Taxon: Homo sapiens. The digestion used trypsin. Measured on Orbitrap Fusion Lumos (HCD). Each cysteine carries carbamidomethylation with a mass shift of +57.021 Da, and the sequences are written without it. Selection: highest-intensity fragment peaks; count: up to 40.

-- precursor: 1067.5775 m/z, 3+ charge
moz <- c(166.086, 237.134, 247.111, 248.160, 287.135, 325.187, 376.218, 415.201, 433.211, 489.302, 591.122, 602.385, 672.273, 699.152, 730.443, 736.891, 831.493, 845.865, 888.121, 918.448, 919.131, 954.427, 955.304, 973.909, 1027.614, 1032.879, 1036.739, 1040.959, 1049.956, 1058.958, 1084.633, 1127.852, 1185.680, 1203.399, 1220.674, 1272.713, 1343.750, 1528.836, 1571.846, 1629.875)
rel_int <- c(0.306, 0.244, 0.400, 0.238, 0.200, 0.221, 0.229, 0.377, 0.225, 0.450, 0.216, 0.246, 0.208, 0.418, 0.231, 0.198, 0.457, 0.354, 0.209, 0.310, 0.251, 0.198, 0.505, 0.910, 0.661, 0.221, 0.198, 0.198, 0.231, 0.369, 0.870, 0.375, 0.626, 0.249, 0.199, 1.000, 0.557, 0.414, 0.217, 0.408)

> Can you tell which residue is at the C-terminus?
That is lysine (K).

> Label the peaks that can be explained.
248.16 (y2 +TK) | 376.22 (y3 +Q) | 489.30 (y4 +I) | 602.39 (y5 +I) | 730.44 (y6 +Q) | 831.49 (y7 +T) | 1027.61 (y9 +PV) | 1084.63 (y10 +G) | 1185.68 (y11 +T) | 1272.71 (y12 +S) | 1343.75 (y13 +A) | 1528.84 (y15 +GQ) | 1629.88 (y16 +T) | 1220.67 (y24(2+)) | 247.11 (b2 +VM(ox)) | 433.21 (b4 +SV) | 736.89 (b14(2+)) | 1571.85 (b15 +V) | 415.20 (b4-H2O) | 287.14 (int(TGQ)) | 325.19 (int(PVQ))

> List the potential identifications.
VM(ox)SVVQTKPVQTSAVTGQASTGPVTQIIQTK
Confidence in the match: 0.99
Not ruled out: none close

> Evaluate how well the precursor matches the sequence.
Computed m/z 1067.5780, giving -0.5 ppm error.